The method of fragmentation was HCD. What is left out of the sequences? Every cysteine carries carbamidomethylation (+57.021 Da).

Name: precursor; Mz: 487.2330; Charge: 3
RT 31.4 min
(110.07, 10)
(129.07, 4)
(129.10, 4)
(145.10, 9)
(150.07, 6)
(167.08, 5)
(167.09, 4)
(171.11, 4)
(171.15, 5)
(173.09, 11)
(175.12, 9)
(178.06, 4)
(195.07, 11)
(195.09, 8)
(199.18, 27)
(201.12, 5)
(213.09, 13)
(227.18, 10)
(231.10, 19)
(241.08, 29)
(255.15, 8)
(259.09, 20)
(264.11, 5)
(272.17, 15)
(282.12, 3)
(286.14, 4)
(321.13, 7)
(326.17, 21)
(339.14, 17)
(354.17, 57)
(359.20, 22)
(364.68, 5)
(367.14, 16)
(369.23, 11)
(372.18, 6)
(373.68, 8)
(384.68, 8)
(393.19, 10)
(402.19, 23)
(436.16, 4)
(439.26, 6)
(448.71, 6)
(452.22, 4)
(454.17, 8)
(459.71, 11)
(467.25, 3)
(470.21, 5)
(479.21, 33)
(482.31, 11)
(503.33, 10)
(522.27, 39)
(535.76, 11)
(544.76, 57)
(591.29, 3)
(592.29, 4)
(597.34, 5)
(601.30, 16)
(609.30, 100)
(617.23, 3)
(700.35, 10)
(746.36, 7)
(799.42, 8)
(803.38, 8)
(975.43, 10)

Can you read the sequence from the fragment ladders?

The precursor, m/z 487.2330 with charge state 3+, has neutral mass 1458.677 Da.

y ions, from the C-terminus, starting at water plus a proton (19.018):
y1 175.12: +156.10 = R
y2 272.17: +97.05 = P
y3 359.20: +87.03 = S
y4 522.27: +163.07 = Y
y5 609.30: +87.03 = S
y6 746.36: +137.06 = H
y7 803.38: +57.02 = G
y9 975.43: +172.05 = a gap that fits D + G (order open)
Delta (MH+ - last y): 484.25 = an unresolved gap

The b ladder begins at 1.007 (a proton) and is read from the N-terminus:
b2 259.09: +258.08 = a gap consistent with E + E
b3 372.18: +113.09 = L/I

b 372.18 plus y 975.43 differs from the neutral mass plus two protons by 113.08 = L/I

From these steps alone: {258.08}LL{172.05}GHSYSPR. Each L may be isoleucine.

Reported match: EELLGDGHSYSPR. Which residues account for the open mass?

Gap 258.08 -> EE (258.085)
Gap 172.05 -> GD (172.048)
Its calculated mass is 1458.674 Da, and the precursor gives 1458.677.

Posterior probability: 0.99
Fragment matches:
ion	m/z
imm(H)	110.07
internal GH-CO	167.09
internal LG	171.11
y1	175.12
internal GH	195.09
internal LL-CO	199.18
internal LL	227.18
a2	231.10
b2-H2O	241.08
y2-NH3	255.15
b2	259.09
internal GHS-H2O	264.11
y2	272.17
internal GHS	282.12
internal LGD	286.14
b3-H2O	354.17
y3	359.20
y6-H2O++	364.68
internal GDGH	367.14
b3	372.18
y6++	373.68
y7-H2O++	393.19
y7++	402.19
y8++	459.71
b4-H2O	467.25
y9-H2O++	479.21
y4	522.27
y10-H2O++	535.76
y10++	544.76
y5-H2O	591.29
y11-H2O++	592.29
y11++	601.30
y5	609.30
y6	746.36
y7	803.38
y9	975.43